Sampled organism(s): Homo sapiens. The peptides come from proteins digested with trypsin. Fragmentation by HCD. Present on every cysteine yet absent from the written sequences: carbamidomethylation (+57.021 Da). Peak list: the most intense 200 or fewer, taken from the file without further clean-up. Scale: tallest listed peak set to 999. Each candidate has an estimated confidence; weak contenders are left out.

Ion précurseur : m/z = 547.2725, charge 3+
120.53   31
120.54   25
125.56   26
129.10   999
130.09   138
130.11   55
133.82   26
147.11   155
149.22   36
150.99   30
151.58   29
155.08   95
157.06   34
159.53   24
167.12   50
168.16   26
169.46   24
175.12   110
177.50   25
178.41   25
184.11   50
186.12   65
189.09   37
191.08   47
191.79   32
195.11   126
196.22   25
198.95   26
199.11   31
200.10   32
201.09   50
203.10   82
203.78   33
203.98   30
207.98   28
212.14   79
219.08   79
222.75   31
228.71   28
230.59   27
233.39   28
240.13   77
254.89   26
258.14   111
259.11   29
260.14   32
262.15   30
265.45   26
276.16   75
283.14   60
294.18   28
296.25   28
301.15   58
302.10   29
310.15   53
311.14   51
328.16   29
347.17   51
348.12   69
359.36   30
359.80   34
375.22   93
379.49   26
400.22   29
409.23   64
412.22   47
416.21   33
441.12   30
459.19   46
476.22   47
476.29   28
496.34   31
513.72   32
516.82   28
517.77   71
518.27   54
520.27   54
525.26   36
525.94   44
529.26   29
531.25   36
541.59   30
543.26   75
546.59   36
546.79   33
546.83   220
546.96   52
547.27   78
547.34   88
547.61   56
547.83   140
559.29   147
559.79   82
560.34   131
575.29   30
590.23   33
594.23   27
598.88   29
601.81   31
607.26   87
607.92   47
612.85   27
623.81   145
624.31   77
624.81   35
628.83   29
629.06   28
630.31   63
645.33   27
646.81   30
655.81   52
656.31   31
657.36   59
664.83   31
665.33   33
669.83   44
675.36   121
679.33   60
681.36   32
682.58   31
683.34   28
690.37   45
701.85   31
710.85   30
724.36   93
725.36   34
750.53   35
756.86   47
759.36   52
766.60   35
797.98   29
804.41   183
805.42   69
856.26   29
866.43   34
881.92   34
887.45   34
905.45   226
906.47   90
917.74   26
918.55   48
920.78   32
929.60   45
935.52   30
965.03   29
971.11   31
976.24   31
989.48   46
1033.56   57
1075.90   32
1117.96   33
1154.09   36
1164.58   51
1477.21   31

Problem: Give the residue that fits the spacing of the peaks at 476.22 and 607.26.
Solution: gap=131.04; residue=methionine (M); residue mass=131.04

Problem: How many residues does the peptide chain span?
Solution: The peptide has 14 residues.

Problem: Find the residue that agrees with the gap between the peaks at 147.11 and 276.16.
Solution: The spacing comes out at 129.05. That corresponds to glutamate (E), residue mass 129.04.

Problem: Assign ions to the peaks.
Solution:
- y1-H2O, 129.10
- y8, 905.45
- y7, 804.41
- y1, 147.11
- y1-NH3, 130.09
- y5, 560.34
- y6, 675.36
- y2-H2O, 258.14
- y3, 375.22
- y8 isotope, 906.47
- b5, 607.26
- b2-CH4SO, 212.14
- prec+++, 547.27
- y2, 276.16
- b5-CH4SO, 543.26
- y7 isotope, 805.42
- int(M(+15.99)AE), 348.12
- y6-H2O, 657.36
- int(DGK), 301.15
- y9, 1033.56
- y1-H2O isotope, 130.11
- y10, 1164.58
- b3, 347.17
- b4, 476.22
- b4-CH4SO, 412.22
- b4-NH3, 459.19
- prec-CH4SO+++, 525.94
- y8-H2O, 887.45
- b5-NH3, 590.23
- prec-NH3+++, 541.59
- int(EDG), 302.10
- int(DGKV), 400.22
- b2-NH3, 259.11

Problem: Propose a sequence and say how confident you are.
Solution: KM(+15.99)AEMKTEDGKVEK
Match confidence: 99%
Other possibilities: n/a

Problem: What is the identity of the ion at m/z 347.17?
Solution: Ion: b3. m/z: 347.17. Corresponds to the first 3 residues (KMA), charge 1+.

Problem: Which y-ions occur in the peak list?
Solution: y1, y2, y3, y5, y6, y7, y8, y9 and y10.